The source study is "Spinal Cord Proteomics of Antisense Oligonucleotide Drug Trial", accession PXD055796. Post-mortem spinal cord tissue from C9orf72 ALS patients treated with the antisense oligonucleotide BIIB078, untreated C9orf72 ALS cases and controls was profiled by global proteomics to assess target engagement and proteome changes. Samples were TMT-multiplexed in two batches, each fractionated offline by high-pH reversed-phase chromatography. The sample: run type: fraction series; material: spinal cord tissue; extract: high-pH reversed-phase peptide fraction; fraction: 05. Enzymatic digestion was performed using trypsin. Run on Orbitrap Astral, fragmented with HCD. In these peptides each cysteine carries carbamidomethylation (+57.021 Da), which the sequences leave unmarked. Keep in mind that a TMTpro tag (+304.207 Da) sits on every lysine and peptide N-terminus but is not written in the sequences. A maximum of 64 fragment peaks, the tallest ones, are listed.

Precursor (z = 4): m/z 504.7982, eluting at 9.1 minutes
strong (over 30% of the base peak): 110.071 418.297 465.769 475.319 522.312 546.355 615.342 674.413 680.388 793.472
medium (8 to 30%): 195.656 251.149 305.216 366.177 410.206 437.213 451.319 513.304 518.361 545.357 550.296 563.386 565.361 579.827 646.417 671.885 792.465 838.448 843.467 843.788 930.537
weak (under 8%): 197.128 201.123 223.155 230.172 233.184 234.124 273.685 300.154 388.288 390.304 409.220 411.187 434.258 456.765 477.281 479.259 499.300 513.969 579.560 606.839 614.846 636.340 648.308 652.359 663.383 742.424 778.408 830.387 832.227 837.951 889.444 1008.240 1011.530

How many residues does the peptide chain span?
Its length is 13 residues.

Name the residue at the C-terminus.
The residue is lysine (K).

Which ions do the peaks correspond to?
b2 (475.319) | b3 (546.355) | b4 (674.413) | immonium H (110.071) | y5(2+) (465.769) | y8(2+) (615.342) | y4 (793.472) | y3 (680.388) | b1 (418.297) | y6(2+) (522.312) | a3 (518.361) | y2 (565.361) | y9(2+) (671.885) | internal LH (251.149) | internal DLH (366.177) | y1 (451.319) | internal ADLH (437.213) | y5 (930.537) | y7(2+) (579.827) | cleaved tag (305.216) | y6-18(2+) (513.304) | a4 (646.417) | a1 (390.304) | y5-18(2+) (456.765) | internal LH-28 (223.155) | internal DLHL (479.259) | internal LAD (300.154)

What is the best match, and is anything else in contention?
#1 LGAQLADLHLDNK | near certain

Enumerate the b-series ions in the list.
b1, b2, b3 and b4.

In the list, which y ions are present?
y1, y2, y3, y4, y5, y6, y7, y8 and y9.

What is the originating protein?
Ketosamine-3-kinase (FN3KRP, Q9HA64), residues 103 to 115.